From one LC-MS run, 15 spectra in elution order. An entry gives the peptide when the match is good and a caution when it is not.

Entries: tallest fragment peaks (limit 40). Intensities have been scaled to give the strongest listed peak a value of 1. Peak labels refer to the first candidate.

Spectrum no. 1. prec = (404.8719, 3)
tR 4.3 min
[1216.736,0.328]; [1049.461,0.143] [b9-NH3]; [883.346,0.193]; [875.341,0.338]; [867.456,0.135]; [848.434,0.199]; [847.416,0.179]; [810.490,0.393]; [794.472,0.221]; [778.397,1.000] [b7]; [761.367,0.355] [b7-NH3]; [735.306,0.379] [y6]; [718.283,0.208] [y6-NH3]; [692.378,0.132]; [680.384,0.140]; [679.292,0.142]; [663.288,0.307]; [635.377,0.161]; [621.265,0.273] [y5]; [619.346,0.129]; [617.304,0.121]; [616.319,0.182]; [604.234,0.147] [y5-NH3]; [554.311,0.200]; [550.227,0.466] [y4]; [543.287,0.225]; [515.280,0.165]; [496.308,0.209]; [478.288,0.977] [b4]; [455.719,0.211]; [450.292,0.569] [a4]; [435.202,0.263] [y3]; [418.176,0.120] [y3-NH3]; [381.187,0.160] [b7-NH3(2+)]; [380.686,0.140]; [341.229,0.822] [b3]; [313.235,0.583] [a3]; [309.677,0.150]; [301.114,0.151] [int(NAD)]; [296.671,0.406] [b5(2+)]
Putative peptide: RALHNADC(+57.02)QK - 0.99
Monoisotopic mass: 1211.5829 Da
Precursor mass error: +9.0 ppm
Explained intensity: 60%
Order not fixed by the main ion series: R1-L3, C8-K10

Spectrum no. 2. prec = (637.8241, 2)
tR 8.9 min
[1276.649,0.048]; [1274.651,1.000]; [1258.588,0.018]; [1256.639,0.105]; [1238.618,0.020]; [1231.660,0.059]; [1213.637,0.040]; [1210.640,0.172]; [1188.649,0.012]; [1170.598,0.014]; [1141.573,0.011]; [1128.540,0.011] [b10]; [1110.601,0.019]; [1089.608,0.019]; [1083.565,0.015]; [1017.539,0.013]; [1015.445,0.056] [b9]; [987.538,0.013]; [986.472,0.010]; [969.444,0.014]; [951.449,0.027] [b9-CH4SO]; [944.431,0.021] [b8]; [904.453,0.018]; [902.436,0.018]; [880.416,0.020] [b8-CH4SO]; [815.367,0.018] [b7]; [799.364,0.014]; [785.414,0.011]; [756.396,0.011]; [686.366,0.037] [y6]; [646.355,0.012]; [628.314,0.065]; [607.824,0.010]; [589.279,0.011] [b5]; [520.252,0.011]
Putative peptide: GEM(+15.99)RVPEEALK - 0.90
Monoisotopic mass: 1273.6336 Da
Precursor mass error: +0.0 ppm
Explained intensity: 10%
Source protein: Centrosomal protein of 170 kDa (Cep170, Q6A065)
Residues: 101-111
Species: Mus musculus
Order not fixed by the main ion series: G1-V5, P6-E7

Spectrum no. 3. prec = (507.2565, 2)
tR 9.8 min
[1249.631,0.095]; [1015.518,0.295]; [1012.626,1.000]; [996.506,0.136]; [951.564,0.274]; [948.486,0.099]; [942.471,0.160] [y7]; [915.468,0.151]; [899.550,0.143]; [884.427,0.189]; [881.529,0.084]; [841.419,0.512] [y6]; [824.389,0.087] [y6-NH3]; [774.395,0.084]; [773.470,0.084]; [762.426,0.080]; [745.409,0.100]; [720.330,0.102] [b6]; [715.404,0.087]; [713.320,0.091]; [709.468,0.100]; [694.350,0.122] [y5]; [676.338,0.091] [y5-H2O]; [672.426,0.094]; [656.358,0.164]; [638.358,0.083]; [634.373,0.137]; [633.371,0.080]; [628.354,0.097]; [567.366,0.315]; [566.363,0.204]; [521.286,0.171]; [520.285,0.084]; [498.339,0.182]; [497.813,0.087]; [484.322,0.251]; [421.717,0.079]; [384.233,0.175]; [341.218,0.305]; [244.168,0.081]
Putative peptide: ATFDREFK - 0.99
Monoisotopic mass: 1012.4978 Da
Precursor mass error: +0.6 ppm
Explained intensity: 16%
Source protein: Reticulon-3 (Rtn3, Q9ES97)
Residues: 242-249
Species: Mus musculus
Order not fixed by the main ion series: D4-E6, F7-K8

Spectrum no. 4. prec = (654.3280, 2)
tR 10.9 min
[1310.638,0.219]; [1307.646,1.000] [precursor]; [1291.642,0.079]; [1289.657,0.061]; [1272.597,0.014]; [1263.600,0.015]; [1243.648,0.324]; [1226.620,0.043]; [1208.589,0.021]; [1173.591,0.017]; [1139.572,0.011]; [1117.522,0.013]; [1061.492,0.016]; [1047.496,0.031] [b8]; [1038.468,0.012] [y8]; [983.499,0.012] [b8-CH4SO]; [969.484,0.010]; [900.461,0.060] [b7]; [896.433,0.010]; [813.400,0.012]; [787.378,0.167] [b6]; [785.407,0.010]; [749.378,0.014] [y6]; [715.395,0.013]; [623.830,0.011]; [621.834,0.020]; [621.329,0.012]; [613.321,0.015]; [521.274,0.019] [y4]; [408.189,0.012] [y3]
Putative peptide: LRC(+57.02)ELDIM(+15.99)NK - 0.90
Monoisotopic mass: 1306.6373 Da
Precursor mass error: +3.1 ppm
Explained intensity: 58%
Source protein: Protein cereblon (Crbn, Q8C7D2)
Residues: 311-320
Species: Mus musculus
Order not fixed by the main ion series: L1-R2, C3-E4, L5-D6, N9-K10

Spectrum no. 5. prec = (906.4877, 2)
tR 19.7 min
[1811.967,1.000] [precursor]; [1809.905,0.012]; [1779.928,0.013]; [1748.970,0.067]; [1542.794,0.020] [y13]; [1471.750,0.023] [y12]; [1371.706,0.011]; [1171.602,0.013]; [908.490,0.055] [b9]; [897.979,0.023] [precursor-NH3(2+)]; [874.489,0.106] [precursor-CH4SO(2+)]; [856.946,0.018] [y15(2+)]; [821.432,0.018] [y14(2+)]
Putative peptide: VAVATLSHEQM(+15.99)IDLLR - 0.90
Monoisotopic mass: 1810.9611 Da
Precursor mass error: -0.2 ppm
Explained intensity: 92%
Source protein: Signal-induced proliferation-associated 1-like protein 1 (Sipa1l1, Q8C0T5)
Residues: 1000-1015
Species: Mus musculus
Order not fixed by the main ion series: T5-E9, Q10-R16

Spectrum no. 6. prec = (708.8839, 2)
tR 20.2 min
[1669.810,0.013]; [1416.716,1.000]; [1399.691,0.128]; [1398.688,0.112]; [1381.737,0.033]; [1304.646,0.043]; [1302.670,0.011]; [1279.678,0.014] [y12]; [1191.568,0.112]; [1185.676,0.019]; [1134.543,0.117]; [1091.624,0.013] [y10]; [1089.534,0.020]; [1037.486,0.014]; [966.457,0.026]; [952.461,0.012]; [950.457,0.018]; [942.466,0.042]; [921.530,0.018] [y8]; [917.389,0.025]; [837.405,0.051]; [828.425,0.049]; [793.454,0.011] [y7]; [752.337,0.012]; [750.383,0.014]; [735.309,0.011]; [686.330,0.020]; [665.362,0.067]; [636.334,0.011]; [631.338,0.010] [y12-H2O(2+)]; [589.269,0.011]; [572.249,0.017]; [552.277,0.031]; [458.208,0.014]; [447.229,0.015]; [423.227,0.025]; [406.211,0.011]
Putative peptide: HSTGLQSLGFTLR - 0.90
Monoisotopic mass: 1415.7521 Da
Precursor mass error: +0.8 ppm
Explained intensity: 3%
Order not fixed by the main ion series: S2-T3, G4-L5, S7-R13
Probably mixed in: ILGPAESDEFLAR, 2+, precursor 709.37. Ions: 750.383 (y6); 837.405 (y7); 966.457 (y8); 1037.486 (y9); 1134.543 (y10); 1191.568 (y11); 1304.646 (y12)

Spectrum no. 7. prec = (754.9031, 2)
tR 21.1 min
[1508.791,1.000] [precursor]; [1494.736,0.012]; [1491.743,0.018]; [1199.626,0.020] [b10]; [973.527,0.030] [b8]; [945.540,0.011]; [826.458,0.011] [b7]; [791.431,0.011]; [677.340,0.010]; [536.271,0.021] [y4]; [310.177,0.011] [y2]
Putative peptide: RIPLSVC(+57.02)FPEYK - 0.90
Monoisotopic mass: 1507.7857 Da
Precursor mass error: +3.9 ppm
Explained intensity: 95%
Source protein: Guanine nucleotide-binding protein G(z) subunit alpha (Gnaz, O70443)
Residues: 281-292
Species: Mus musculus
Order not fixed by the main ion series: R1-C7, P9-E10, Y11-K12

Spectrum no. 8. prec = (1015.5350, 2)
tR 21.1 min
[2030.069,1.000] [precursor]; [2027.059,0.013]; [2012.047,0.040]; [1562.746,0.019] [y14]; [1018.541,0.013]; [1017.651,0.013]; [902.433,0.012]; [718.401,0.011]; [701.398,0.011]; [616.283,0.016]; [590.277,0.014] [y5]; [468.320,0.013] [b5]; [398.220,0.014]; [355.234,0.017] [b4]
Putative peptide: GALLLSSGELEELKAENEK - 0.60

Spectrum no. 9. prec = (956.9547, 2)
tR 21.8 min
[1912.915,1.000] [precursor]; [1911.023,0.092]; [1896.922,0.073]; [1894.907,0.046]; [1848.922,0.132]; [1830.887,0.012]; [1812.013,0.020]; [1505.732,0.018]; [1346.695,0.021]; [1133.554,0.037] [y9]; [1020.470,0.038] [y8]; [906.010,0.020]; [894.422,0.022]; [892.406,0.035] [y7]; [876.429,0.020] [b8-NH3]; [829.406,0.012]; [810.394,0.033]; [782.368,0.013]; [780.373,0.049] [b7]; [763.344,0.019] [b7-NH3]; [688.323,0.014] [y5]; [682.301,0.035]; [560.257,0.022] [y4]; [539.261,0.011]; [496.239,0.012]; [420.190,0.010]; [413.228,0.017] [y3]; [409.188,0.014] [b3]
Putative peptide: FFNSANVLQGFQM(+15.99)HTR - 0.90
Monoisotopic mass: 1911.9050 Da
Precursor mass error: -5.3 ppm
Explained intensity: 68%
Source protein: MAP kinase-activating death domain protein (Madd, Q80U28)
Residues: 495-510
Species: Mus musculus
Order not fixed by the main ion series: F1-N3, S4-V7, G10-F11, H14-R16

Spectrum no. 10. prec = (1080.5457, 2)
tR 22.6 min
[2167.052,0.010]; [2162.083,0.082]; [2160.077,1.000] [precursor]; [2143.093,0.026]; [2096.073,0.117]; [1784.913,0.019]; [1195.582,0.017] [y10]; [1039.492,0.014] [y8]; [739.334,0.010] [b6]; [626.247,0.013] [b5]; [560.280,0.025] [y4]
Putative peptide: IM(+15.99)DYSLLLGVHNIDQQER - 0.90
Monoisotopic mass: 2159.0681 Da
Precursor mass error: +4.0 ppm
Explained intensity: 81%
Source protein: Phosphatidylinositol 4-phosphate 5-kinase type-1 gamma (Pip5k1c, O70161)
Residues: 314-331
Species: Mus musculus
Order not fixed by the main ion series: I1-S5, G9-V10, H11-D14, Q15-R18

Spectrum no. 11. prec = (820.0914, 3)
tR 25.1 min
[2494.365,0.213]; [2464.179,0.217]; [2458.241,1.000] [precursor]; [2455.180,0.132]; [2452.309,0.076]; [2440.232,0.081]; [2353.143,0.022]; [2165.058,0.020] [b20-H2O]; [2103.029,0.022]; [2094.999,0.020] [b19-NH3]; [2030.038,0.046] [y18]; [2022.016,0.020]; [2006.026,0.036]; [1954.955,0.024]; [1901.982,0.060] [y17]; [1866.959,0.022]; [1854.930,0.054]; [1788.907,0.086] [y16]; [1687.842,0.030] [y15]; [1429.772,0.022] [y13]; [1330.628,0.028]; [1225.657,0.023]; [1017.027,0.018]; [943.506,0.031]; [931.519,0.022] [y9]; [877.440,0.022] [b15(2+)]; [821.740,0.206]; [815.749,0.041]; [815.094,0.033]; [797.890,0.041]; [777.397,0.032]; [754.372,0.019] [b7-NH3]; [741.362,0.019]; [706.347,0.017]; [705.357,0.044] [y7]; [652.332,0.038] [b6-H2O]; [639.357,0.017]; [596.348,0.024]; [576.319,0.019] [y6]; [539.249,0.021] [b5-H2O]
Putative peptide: EPTTQITEEVRDQLLEASAATR - 0.90
Monoisotopic mass: 2457.2347 Da
Precursor mass error: +7.2 ppm
Explained intensity: 50%
Source protein: Inositol 1,4,5-trisphosphate-gated calcium channel ITPR1 (Itpr1, P11881)
Residues: 1902-1923
Species: Mus musculus
Order not fixed by the main ion series: E1-T4, V10-Q13, A17-R22

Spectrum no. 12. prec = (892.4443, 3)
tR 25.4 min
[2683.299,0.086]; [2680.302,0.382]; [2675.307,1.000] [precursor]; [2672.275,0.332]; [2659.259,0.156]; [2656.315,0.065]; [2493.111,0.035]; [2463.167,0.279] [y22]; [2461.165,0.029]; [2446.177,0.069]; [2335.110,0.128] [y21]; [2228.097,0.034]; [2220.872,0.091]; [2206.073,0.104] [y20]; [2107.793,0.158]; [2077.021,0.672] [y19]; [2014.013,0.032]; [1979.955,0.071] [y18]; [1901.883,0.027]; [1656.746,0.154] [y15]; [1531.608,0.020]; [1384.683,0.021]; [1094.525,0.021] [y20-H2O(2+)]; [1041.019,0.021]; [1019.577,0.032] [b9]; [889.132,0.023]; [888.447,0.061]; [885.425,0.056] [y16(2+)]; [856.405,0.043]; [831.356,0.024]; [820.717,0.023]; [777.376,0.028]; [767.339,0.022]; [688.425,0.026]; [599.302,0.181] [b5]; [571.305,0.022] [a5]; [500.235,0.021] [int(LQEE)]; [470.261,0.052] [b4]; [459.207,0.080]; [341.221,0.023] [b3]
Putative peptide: VLQEEPPLLPGHM(+15.99)GFSGDFQSFVK - 0.90
Monoisotopic mass: 2674.3101 Da
Precursor mass error: +0.4 ppm
Explained intensity: 60%
Source protein: Dual specificity mitogen-activated protein kinase kinase 7 (Map2k7, Q8CE90)
Residues: 351-374
Species: Mus musculus
Order not fixed by the main ion series: V1-L2, P7-L8, P10-K24

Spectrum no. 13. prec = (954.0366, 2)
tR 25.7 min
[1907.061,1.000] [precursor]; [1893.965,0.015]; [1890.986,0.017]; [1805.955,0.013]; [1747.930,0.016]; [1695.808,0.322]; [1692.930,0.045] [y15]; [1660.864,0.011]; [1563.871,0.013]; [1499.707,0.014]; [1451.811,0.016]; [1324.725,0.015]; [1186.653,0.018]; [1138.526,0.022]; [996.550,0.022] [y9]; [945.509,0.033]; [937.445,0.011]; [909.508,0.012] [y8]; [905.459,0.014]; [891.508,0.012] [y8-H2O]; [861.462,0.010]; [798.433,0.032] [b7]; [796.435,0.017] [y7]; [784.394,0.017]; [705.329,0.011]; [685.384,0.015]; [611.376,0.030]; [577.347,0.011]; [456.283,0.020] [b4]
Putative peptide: TLQLLNDLSIGYSSVRK - 0.90
Monoisotopic mass: 1906.0524 Da
Precursor mass error: +3.3 ppm
Explained intensity: 64%
Source protein: Exportin-7 (Xpo7, Q9EPK7)
Residues: 613-629
Species: Mus musculus
Order not fixed by the main ion series: T1-L2, Q3-L4, L5-D7, G11-K17

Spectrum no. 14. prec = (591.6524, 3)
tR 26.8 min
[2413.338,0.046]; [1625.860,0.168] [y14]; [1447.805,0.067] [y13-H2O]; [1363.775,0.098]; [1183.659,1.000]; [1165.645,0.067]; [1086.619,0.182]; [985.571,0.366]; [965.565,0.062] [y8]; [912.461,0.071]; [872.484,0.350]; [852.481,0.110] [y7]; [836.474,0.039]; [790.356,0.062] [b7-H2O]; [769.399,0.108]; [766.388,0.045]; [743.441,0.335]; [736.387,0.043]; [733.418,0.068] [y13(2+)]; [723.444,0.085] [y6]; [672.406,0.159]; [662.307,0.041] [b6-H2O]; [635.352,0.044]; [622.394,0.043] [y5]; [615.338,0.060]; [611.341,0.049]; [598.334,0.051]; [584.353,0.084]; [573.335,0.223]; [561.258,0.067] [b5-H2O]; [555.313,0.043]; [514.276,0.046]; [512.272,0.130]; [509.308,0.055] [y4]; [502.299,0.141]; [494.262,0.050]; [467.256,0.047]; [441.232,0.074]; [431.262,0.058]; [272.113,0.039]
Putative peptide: FC(+57.02)TGLTQIETLFKSK - 0.90
Monoisotopic mass: 1771.9179 Da
Precursor mass error: +9.9 ppm
Explained intensity: 17%
Source protein: Creatine kinase B-type (Ckb, Q04447)
Residues: 253-267
Species: Mus musculus
Order not fixed by the main ion series: T3-Q7, F12-K15

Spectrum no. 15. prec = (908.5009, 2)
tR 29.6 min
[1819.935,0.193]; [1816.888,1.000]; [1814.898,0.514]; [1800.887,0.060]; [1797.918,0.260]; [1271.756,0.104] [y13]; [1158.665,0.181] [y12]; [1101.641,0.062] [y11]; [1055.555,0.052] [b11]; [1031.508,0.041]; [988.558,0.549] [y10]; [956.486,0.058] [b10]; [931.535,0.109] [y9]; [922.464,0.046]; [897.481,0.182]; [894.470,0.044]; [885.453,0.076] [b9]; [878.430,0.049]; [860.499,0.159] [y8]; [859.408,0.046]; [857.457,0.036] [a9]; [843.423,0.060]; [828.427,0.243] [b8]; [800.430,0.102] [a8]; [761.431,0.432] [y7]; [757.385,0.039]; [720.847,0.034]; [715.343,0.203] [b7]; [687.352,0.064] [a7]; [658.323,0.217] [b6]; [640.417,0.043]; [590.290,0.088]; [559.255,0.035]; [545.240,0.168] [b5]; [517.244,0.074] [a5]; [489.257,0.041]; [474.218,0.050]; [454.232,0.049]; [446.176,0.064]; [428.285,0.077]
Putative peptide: ADVC(+57.02)VLGIGAVPATGFLR - 0.90
Monoisotopic mass: 1814.9713 Da
Precursor mass error: +8.8 ppm
Explained intensity: 49%
Source protein: Apoptosis-inducing factor 3 (Aifm3, Q3TY86)
Residues: 420-437
Species: Mus musculus
Order not fixed by the main ion series: A1-V5, P12-R18

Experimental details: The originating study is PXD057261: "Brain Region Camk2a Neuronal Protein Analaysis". The biological source of the sample is Mus musculus. Brain tissue sonicated in urea/SDS lysis buffer, lipid and nucleic acid removal, pre-clearing, enrichment of azide-labelled proteins on DBCO agarose beads, digestion, desalting; nanoElute C18 25 cm, 32 min gradient, timsTOF Pro DDA-PASEF. Sample details: extract: BONCAT-labelled protein enrichment (DBCO beads). Proteins were cut into peptides with trypsin. MS/MS acquired on timsTOF Pro.